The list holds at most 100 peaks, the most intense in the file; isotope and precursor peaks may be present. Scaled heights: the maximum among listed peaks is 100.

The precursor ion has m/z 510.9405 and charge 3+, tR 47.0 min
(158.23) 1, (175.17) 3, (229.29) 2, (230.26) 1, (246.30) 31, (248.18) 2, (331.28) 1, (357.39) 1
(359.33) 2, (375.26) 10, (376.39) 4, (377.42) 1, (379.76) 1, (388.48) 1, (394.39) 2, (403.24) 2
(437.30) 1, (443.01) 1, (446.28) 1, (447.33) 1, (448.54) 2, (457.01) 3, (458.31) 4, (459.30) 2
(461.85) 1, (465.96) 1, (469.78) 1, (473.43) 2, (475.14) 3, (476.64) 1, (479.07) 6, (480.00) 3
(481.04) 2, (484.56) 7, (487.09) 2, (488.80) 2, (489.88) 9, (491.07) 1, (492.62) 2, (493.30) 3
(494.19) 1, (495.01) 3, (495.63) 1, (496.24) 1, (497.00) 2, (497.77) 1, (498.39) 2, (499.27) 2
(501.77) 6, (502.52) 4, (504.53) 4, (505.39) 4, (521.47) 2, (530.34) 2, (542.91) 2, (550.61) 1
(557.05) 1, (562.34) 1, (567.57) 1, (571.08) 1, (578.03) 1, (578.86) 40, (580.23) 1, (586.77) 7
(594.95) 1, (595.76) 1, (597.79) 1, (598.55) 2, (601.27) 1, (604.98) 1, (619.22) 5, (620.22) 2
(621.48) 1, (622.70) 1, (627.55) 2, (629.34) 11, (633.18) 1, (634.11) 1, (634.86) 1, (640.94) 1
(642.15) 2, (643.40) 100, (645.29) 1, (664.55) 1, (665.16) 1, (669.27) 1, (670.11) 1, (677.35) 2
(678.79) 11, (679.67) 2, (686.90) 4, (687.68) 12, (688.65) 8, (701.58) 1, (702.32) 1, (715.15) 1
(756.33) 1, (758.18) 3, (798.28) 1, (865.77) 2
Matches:
- (tmt)-EVQGLREDEAR - 99%
Formula: C60[13C]4H108N19[15N]O23
Intensity explained: 54%
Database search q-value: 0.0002
Protein: Dynein heavy chain 2 (PAPYR_7518, A0ABQ8UCZ1)
Species: Paratrimastix pyriformis
Measured neutral mass: 1529.800 Da
Residues whose order the peaks leave open: Q3-R6, E7-D8
Identified fragments:
643.40: b4 or b9 2+
578.86: b8 2+
246.30: y2
678.79: b10 2+
375.26: y3
586.77: y10 2+
619.22: y5
458.31: b2
175.17: y1
457.01: b6 2+
359.33: b1
620.22: y5 13C

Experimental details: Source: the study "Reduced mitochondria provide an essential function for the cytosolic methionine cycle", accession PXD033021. Origin (species): Paratrimastix pyriformis. Conditions of this sample: material: cells; tmt channels: differential centrifugation subcellular fractions (LOPIT). For digestion, trypsin was used. How were the spectra acquired? On Orbitrap Fusion, using CID. Fragment tolerance: 0.5 m/z.